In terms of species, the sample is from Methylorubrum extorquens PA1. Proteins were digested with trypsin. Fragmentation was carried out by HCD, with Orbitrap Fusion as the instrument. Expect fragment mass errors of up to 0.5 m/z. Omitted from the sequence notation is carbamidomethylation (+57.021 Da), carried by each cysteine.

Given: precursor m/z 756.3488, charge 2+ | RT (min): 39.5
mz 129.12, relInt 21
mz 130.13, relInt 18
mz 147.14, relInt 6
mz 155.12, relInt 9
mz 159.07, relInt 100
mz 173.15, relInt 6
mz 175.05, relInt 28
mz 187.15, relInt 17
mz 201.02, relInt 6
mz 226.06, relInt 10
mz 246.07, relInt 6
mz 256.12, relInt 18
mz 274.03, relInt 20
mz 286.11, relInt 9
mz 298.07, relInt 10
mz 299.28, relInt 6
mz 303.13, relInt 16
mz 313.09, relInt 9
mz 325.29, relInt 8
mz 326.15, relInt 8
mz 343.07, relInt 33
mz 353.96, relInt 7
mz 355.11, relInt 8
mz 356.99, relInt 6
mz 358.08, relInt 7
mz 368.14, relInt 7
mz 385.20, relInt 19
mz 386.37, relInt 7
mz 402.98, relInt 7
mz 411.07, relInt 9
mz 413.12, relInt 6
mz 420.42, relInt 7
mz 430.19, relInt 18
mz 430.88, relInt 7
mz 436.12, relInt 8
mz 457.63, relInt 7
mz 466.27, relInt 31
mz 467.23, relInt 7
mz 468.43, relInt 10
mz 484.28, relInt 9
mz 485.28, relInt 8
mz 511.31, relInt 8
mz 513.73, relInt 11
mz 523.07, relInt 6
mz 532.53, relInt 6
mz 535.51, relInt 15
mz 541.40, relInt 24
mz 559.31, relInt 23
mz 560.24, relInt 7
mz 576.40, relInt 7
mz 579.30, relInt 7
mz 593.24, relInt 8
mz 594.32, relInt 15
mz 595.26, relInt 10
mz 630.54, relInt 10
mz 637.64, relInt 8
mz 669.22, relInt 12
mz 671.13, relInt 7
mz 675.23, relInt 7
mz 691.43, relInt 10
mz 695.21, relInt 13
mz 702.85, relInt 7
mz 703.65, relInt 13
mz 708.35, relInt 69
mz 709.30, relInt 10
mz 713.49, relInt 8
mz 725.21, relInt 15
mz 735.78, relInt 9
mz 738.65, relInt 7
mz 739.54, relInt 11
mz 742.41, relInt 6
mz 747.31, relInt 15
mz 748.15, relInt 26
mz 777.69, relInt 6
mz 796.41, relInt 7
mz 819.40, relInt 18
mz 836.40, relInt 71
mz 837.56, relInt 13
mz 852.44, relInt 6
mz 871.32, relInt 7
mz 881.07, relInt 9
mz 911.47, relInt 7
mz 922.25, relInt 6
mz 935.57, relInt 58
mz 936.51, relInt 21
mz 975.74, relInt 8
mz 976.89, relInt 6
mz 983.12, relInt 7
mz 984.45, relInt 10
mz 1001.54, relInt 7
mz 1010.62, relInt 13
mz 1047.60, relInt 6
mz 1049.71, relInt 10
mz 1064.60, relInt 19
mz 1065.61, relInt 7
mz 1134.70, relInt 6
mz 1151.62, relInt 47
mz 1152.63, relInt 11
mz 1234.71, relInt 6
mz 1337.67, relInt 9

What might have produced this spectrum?
* SSWSEVQNQYQR | 0.99

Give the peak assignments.
147.14 = a2; 159.07 = Imm-W; 175.05 = b2 or y1; 303.13 = y2; 343.07 = b3-H2O; 430.19 = b4-H2O; 466.27 = y3; 467.23 = y3+i; 468.43 = y7^2; 559.31 = b5-H2O; 594.32 = y4; 708.35 = y5; 709.30 = y5+i; 747.31 = precursor-H2O^2; 819.40 = y6-NH3; 836.40 = y6; 837.56 = y6+i; 935.57 = y7; 936.51 = y7+i; 1064.60 = y8; 1065.61 = y8+i; 1151.62 = y9; 1152.63 = y9+i; 1337.67 = y10

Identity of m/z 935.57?
m/z 935.57 is identified as y7, representing the last 7 residues (VQNQYQR), charge 1+.

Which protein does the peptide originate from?
LemA family protein (BK022_00730, A0A1S1P5F0), residues 50 to 61 (not unique: other genes encoding it, 2).

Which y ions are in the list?
y2, y3, y4, y5, y6, y7, y8, y9 and y10.